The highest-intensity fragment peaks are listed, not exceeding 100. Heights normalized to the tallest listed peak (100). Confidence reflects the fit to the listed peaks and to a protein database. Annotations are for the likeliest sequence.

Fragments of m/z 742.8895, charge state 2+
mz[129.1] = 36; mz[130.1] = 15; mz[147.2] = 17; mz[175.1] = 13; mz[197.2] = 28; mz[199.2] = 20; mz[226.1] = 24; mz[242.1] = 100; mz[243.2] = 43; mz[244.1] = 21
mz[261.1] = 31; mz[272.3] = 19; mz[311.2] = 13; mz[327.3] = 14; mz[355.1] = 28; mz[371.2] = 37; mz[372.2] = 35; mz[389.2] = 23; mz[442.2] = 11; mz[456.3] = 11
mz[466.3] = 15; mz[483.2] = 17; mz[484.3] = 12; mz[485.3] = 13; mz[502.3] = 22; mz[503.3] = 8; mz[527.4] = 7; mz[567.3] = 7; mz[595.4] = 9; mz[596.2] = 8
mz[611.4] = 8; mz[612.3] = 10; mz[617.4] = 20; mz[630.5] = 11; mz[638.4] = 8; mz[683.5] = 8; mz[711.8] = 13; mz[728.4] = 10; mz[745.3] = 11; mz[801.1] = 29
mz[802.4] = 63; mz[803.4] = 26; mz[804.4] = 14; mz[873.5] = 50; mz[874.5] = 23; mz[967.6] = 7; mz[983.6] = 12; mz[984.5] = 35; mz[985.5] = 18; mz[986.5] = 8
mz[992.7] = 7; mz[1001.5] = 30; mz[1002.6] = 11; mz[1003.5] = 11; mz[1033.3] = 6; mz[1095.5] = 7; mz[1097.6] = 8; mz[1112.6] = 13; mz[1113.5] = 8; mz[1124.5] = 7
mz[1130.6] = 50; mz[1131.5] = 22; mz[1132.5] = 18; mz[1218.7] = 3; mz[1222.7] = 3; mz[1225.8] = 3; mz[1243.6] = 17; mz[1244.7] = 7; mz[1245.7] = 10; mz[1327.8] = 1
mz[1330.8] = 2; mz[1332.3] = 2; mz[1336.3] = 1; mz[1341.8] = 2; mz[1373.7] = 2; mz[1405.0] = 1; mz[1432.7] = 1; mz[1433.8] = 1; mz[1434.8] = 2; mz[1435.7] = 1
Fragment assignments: 147.2 -> y1+, 261.1 -> y2+, 389.2 -> y3+, 502.3 -> y4+, 617.4 -> y5+, 745.3 -> y6+, 802.4 -> y7+, 873.5 -> y8+, 1001.5 -> y9+, 1130.6 -> y10+, 1243.6 -> y11+, 129.1 -> b2+, 242.1 -> b3+, 355.1 -> b4+, 612.3 -> b6+, 983.6 -> b10+, 371.2 -> y3-H2O+, 485.3 -> y4-NH3+, 728.4 -> y6-NH3+, 984.5 -> y9-NH3+, 1112.6 -> y10-H2O+, 1225.8 -> y11-H2O+, 466.3 -> b5-H2O+, 595.4 -> b6-NH3+, 327.3 -> a4+, 456.3 -> a5+, 503.3 -> y4+ isotope, 803.4 -> y7+ isotope, 874.5 -> y8+ isotope, 985.5 -> y9-NH3+ isotope, 1002.6 -> y9+ isotope, 1131.5 -> y10+ isotope, 1244.7 -> y11+ isotope
Top hit: GALLEQAGQDIQNK (prob. 99%)
Molecular formula: C62H105N19O23 | Calculated monoisotopic mass: 1483.7631 Da | Precursor error: +0.9 ppm | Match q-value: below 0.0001 | Measured neutral mass: 1483.764 Da

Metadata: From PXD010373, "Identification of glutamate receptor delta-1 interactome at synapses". Sample species: Mus musculus. The sample: strain: Swiss; material: brain synaptic membrane fraction; time: postnatal day 15; extract: immunoprecipitation, on-bead tryptic digest. Digestion: trypsin. Fragmentation: HCD; instrument: Orbitrap Fusion Lumos. Expect fragment mass errors of up to 0.5 m/z.